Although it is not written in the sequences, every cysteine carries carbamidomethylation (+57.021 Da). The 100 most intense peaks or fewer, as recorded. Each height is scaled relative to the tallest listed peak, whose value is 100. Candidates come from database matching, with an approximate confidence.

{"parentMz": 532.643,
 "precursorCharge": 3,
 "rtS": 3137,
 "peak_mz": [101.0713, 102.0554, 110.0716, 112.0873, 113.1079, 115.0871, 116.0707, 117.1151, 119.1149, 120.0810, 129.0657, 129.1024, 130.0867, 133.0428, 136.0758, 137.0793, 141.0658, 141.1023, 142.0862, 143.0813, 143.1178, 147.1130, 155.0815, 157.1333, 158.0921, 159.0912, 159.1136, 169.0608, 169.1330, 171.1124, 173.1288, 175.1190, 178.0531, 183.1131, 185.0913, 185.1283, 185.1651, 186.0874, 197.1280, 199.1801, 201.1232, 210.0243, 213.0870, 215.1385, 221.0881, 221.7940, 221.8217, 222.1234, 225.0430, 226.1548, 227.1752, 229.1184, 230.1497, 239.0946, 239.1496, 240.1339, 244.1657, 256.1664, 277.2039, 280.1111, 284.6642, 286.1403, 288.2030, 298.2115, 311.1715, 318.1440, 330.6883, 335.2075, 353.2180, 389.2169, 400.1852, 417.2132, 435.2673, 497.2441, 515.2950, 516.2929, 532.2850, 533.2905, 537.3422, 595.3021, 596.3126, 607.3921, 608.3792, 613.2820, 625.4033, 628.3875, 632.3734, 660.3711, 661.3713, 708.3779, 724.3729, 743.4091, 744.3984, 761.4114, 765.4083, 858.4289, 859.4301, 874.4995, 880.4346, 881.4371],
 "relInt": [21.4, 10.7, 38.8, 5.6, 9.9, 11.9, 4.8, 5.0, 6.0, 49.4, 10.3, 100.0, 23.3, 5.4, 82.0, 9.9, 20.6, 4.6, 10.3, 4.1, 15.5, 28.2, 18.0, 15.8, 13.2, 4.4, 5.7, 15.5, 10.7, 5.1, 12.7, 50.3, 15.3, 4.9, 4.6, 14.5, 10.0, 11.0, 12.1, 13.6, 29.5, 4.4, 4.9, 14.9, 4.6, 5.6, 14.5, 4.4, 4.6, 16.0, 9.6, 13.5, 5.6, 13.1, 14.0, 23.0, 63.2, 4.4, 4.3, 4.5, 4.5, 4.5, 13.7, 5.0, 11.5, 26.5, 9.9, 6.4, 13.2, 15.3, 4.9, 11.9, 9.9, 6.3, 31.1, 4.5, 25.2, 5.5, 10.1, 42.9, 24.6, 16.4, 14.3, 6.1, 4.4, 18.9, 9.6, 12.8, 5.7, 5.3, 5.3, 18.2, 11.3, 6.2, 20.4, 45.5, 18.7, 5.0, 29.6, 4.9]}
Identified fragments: y1 at 147.11, y2 at 244.17, y4 at 515.30, y6 at 743.41, y7 at 858.43, b6 at 625.40, y1-H2O at 129.10, y1-NH3 at 130.09, y2-H2O at 226.15, b2-H2O at 239.15, b2-NH3 at 240.13, b2-H2O 2+ at 120.08, b3-NH3 at 353.22, b5-NH3 at 537.34, b6-H2O at 607.39, b6-NH3 at 608.38, a1 at 101.07, internal LAA at 256.17, internal LLA at 298.21, immonium R-NH3 at 112.09, y7 iso1 at 859.43
Possible peptides:
  QKLLAAIDDIDRPK (prob. 99%)
PTMs: none
Share of listed intensity explained: 35%
Protein: Syndetin (VPS50, Q96JG6)
Protein positions: 950-963
Neutral mass: 1594.907 Da
Residues the ladder does not order: Q1-A6, D9-I10, D11-R12

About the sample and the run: Biological source: Homo sapiens. Sample conditions: material: colon tissue; method: LC-MS/MS, Q Exactive HF. Digestion: trypsin. Fragmented using HCD.